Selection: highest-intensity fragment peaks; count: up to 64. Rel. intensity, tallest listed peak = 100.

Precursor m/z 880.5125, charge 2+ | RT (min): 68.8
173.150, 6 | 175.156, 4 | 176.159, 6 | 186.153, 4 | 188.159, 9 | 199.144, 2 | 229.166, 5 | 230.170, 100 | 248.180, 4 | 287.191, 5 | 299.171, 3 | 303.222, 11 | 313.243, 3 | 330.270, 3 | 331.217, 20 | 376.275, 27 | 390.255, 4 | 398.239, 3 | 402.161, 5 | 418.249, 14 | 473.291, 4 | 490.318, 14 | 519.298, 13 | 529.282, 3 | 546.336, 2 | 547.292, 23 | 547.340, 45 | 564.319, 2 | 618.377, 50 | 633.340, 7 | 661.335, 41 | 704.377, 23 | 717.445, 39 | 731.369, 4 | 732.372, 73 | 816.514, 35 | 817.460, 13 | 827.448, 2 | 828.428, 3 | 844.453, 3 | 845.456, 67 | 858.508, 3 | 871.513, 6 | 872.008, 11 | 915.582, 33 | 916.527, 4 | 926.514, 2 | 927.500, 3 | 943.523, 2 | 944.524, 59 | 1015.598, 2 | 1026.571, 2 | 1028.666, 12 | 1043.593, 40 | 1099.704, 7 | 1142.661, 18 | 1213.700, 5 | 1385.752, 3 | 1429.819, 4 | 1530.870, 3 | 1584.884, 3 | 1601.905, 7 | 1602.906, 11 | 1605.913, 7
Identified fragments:
199.14: internal VV
230.17: tag ion
299.17: internal NAI
303.22: a1
331.22: b1
376.28: y1
390.26: a2
398.24: internal NAIV
402.16: internal SENA
418.25: b2
473.29: y2-NH3
490.32: y2
519.30: a3
529.28: b3-H2O
547.29: b3
547.34: y3
618.38: y4
633.34: a4
661.34: b4
704.38: a5
717.45: y5
732.37: b5
816.51: y6
817.46: a6
827.45: b6-H2O
828.43: b6-NH3
845.46: b6
871.51: parent-H2O 2+
872.01: parent-NH3 2+
915.58: y7
916.53: a7
926.51: b7-H2O
927.50: b7-NH3
944.52: b7
1015.60: a8
1026.57: b8-NH3
1028.67: y8
1043.59: b8
1099.70: y9
1142.66: b9
1213.70: b10
1429.82: y12
Call: [+229.1629]-TSENAIVVVAGNK[+229.1629] - almost certain
Calculated monoisotopic mass: 1759.0245 Da
Precursor error: -8.0 ppm
Matched intensity: 90%
Backbone bonds with an ion: 12 of 12
Measured neutral mass: 1759.010 Da

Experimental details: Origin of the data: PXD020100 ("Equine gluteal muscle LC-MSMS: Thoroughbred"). Derived from Equus caballus. Experimental condition: strain: Thoroughbred; material: gluteus medius muscle; mixed groups: 5 RER-susceptible and 5 control horses in one TMT11 multiplex. The proteins were cleaved with trypsin. Instrument for these spectra: Q Exactive HF.